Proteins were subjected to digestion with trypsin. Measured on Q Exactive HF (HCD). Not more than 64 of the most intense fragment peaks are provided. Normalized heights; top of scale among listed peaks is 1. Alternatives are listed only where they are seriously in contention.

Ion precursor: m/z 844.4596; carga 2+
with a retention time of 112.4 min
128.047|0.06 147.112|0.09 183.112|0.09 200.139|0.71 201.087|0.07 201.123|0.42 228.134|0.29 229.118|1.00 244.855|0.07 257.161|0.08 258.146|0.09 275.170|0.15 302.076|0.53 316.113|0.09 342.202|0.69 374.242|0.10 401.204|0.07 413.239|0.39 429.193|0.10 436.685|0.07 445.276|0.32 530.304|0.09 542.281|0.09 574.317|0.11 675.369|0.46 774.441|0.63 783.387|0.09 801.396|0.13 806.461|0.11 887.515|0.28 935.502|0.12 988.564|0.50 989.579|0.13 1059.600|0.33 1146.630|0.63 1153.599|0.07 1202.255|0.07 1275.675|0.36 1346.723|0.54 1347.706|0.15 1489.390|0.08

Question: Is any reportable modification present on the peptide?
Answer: No, nothing to report.

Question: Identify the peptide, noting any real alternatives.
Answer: DLIAESATIVTEAVQK (prob. 0.99)

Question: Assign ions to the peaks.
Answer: 147.112 = y1 | 200.139 = int. VQ-CO | 201.087 = int. AE | 201.123 = a2 | 228.134 = int. VQ | 229.118 = b2 | 257.161 = y2-H2O | 258.146 = y2-NH3 | 275.170 = y2 | 342.202 = b3 | 374.242 = y3 | 401.204 = int. IAES | 413.239 = b4 | 445.276 = y4 | 530.304 = y10++ | 542.281 = b5 | 574.317 = y5 | 675.369 = y6 | 774.441 = y7 | 783.387 = b8-H2O | 801.396 = b8 | 887.515 = y8 | 988.564 = y9 | 1059.600 = y10 | 1146.630 = y11 | 1275.675 = y12 | 1346.723 = y13

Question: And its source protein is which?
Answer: Ribonuclease J (rnj, A0A3Q8CYS2, Liquorilactobacillus hordei), residues 496 to 511.

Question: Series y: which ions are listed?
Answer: y1, y2, y3, y4, y5, y6, y7, y8, y9, y10, y11, y12 and y13.

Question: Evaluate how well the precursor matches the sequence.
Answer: Theoretical m/z 844.4593; mass error +0.4 ppm.